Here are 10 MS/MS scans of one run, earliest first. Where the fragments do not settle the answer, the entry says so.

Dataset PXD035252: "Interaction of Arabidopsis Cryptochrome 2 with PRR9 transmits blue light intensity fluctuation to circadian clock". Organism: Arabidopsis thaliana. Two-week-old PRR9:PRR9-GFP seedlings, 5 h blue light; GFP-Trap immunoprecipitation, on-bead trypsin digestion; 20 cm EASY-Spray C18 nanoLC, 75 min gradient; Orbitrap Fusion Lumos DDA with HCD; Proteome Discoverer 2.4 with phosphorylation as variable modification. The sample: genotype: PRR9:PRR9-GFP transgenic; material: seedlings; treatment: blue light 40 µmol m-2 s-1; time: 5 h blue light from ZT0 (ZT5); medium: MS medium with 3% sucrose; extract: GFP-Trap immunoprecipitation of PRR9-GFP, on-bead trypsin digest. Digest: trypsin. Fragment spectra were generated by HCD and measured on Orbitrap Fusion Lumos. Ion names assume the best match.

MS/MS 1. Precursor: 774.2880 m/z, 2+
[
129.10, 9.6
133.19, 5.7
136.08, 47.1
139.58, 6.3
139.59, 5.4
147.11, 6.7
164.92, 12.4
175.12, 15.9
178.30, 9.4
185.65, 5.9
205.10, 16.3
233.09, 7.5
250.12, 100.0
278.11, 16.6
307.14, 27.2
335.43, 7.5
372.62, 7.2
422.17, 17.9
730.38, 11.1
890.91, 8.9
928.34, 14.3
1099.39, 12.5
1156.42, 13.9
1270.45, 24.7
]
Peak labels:
129.10	y1-H2O
136.08	imm. Y
147.11	y1
250.12	a2
278.11	b2
307.14	y2
422.17	y3
928.34	y8
1099.39	y11
1156.42	y12
1270.45	y14
Best hit: [+57.0215]-GYGGGGGGGGC[+57.0215]TMDC[+57.0215]K
Estimated confidence: 35%

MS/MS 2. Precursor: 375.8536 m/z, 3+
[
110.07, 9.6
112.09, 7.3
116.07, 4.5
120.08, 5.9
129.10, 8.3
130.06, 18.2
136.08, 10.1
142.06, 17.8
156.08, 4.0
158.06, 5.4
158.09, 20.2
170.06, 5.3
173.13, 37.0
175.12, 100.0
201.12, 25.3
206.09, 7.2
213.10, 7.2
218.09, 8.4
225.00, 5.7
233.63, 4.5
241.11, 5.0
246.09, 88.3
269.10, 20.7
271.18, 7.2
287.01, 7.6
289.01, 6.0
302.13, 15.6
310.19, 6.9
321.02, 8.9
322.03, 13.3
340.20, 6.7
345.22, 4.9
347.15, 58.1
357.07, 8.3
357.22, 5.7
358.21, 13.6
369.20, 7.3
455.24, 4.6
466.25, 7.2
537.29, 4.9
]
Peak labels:
110.07	imm. H
112.09	imm. R-NH3
158.09	y1-NH3
175.12	y1
233.63	y4++
369.20	y3
466.25	y4
537.29	y5
Best hit: C[+57.0215]TVIDAPGHR
Estimated confidence: 50%

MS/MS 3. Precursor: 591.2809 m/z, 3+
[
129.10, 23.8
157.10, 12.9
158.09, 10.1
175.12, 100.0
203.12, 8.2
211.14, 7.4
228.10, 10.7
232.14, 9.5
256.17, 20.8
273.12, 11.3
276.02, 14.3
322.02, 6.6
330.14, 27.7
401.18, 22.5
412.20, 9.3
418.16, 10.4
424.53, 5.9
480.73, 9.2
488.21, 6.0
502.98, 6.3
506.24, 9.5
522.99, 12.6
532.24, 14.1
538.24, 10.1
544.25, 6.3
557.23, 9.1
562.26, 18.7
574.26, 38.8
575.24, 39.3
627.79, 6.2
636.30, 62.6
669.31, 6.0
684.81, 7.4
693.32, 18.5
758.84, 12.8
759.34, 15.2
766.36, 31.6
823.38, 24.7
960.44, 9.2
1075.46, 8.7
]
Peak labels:
129.10	a2
157.10	b2
158.09	y1-NH3
175.12	y1
232.14	y2
256.17	b3
401.18	y4-NH3
480.73	y9++
506.24	internal PVDH[+57.0215]
532.24	y6
538.24	y10++
627.79	y12-NH3++
636.30	y12++
669.31	y7
684.81	y13-NH3++
693.32	y13++
758.84	y14++
759.34	y14++ 13C
766.36	y8
960.44	y9
1075.46	y10
Best hit: GVVMNPVDH[+57.0215]PHGGGEGR
Estimated confidence: 50%
Could also be: GVVMNPVDHPH[+57.0215]GGGEGR [15%]
Too few site-determining ions to place the modification firmly.

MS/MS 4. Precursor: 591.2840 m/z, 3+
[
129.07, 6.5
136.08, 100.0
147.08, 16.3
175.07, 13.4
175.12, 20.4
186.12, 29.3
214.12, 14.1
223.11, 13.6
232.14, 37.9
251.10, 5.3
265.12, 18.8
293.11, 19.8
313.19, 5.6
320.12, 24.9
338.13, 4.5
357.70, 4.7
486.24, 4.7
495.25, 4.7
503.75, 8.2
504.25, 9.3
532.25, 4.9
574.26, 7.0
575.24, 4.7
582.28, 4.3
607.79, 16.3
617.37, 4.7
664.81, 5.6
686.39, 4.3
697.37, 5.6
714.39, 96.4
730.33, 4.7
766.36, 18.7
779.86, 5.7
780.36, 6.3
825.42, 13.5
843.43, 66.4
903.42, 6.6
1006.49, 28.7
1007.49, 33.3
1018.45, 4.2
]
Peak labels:
175.12	y1
186.12	a2
214.12	b2
232.14	y2
313.19	b3
532.25	y6
607.79	y12++
664.81	y13++
730.33	y14++
766.36	y8
779.86	y15++
780.36	y15++ 13C
903.42	y9
1018.45	y10
Best hit: [+57.0215]-GVVMNPVDHPHGGGEGR
Estimated confidence: 70%

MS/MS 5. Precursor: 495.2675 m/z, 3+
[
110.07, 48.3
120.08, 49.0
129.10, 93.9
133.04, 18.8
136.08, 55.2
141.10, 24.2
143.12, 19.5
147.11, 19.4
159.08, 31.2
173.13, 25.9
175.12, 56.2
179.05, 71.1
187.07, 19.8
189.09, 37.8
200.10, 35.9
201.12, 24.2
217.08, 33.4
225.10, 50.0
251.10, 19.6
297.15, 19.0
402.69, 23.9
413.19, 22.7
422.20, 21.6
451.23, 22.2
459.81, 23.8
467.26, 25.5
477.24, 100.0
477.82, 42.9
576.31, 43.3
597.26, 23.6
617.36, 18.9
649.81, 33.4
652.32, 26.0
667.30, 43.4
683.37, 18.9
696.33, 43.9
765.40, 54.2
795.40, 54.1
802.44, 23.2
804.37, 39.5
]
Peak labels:
110.07	imm. H
175.12	y1
189.09	b2
477.24	y5
576.31	y6
597.26	b5
696.33	b6
795.40	b7
Best hit: STVH[+57.0215]DVVLVGGSTR
Estimated confidence: 55%
Could also be: [+57.0215]-STVHDVVLVGGSTR [10%]; STVHD[+57.0215]VVLVGGSTR [5%]
Too few site-determining ions to place the modification firmly.

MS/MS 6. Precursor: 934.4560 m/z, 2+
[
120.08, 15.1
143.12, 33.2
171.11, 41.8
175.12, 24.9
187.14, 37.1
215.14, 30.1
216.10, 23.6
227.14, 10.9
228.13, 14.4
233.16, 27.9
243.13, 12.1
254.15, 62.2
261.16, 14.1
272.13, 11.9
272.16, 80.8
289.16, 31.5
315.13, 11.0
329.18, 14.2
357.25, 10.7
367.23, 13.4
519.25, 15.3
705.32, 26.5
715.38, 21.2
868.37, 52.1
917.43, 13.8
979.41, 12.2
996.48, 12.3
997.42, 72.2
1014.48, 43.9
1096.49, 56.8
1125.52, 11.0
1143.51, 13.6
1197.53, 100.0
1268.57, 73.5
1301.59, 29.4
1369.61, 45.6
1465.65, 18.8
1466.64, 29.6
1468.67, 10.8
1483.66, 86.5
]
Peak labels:
143.12	a2
171.11	b2
175.12	y1
187.14	internal IT-CO
215.14	internal IT
216.10	internal NT
228.13	internal IN
254.15	b3-H2O
272.13	y2-NH3
272.16	b3
289.16	y2
329.18	internal TIN
367.23	b4-H2O
519.25	y4
705.32	y5
868.37	y6
979.41	y7-H2O
997.42	y7
1096.49	y8
1197.53	y9
1268.57	y10
1369.61	y11
1465.65	y12-H2O
1466.64	y12-NH3
1483.66	y12
Best hit: GITINTATVEYE[+57.0215]TENR
Estimated confidence: 85%

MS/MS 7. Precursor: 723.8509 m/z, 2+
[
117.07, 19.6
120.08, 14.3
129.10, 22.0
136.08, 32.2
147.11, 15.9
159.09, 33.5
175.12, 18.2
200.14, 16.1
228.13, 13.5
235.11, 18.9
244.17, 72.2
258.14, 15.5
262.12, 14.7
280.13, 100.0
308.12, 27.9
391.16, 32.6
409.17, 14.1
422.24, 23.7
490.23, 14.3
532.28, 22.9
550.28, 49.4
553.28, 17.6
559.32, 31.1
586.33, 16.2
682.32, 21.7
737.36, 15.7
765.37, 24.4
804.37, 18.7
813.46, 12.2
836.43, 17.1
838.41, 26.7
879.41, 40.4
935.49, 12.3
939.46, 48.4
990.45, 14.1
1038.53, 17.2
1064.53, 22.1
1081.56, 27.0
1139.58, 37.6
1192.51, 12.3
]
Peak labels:
117.07	a1
120.08	imm. F
129.10	y1-H2O
136.08	imm. Y
147.11	y1
258.14	y2-NH3
280.13	a2
308.12	b2
391.16	b3-H2O
409.17	b3
422.24	y3
490.23	b4-H2O
553.28	y4
682.32	y5
765.37	b7
838.41	y7
939.46	y8
1038.53	y9
1139.58	y10
Best hit: [+57.0215]-SYTVTGVEMFQK
Estimated confidence: 55%

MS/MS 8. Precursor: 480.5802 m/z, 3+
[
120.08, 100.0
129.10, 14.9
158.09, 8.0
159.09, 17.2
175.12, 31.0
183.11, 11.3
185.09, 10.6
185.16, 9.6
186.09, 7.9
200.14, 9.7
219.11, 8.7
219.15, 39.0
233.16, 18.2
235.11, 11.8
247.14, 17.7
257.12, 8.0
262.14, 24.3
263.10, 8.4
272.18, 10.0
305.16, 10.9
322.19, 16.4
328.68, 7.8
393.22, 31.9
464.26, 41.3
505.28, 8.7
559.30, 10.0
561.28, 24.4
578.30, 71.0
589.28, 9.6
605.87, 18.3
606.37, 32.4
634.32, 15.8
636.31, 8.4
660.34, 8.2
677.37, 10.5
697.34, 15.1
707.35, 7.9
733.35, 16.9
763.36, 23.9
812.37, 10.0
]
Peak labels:
120.08	imm. F
158.09	y1-NH3
175.12	y1
186.09	internal NA
219.11	internal FA
257.12	internal NAA
305.16	y2-NH3
322.19	y2
393.22	y3
464.26	y4
505.28	b4
561.28	y5-NH3
578.30	y5
634.32	b5
660.34	y6-NH3
677.37	y6
763.36	b6
Best hit: [+57.0215]-KTFAEEVNAAFR
Estimated confidence: 30%

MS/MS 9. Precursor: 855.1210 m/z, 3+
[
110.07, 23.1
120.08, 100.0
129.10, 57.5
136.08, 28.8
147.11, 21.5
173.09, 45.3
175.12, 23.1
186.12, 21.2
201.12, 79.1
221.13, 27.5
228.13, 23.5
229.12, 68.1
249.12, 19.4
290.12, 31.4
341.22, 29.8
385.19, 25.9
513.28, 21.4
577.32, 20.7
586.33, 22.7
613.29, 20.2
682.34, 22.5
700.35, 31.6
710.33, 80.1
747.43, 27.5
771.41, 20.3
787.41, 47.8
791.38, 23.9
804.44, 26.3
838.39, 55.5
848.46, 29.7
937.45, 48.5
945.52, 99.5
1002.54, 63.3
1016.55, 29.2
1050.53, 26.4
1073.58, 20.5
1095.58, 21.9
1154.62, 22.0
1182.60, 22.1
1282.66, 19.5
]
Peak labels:
120.08	imm. F
129.10	y1-H2O
147.11	y1
201.12	a2
229.12	b2
290.12	internal TGM
577.32	y5
747.43	y7
848.46	y8
945.52	y9
1016.55	y10
1182.60	b11-H2O
1282.66	b12-NH3
Best hit: VETGMIKPGM[+57.0215]VVTFAPTGLTTEVK
Estimated confidence: 20%
Could also be: VETGM[+57.0215]IKPGMVVTFAPTGLTTEVK [10%]; [+57.0215]-VETGMIKPGMVVTFAPTGLTTEVK [5%]
Too few site-determining ions to place the modification firmly.

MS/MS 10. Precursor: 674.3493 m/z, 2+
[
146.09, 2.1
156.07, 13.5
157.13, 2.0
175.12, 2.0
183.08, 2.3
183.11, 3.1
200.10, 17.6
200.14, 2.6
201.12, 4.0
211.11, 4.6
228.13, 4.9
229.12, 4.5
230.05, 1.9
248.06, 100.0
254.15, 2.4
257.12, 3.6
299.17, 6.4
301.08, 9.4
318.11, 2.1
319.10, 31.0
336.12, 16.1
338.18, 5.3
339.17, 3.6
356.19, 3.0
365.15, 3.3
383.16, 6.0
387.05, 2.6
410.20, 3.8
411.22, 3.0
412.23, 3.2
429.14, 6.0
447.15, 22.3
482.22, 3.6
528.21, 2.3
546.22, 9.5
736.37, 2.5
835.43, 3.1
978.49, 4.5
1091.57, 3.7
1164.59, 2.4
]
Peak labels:
175.12	y1
183.08	b2-NH3
200.10	b2
482.22	b5-NH3
736.37	y5
978.49	y7
Best hit: AQLGEIFE[+57.0215]LDR
Estimated confidence: 10%
Could also be: AQLGEIFELD[+57.0215]R [10%]; [+57.0215]-AQLGEIFELDR [5%]
Too few site-determining ions to place the modification firmly.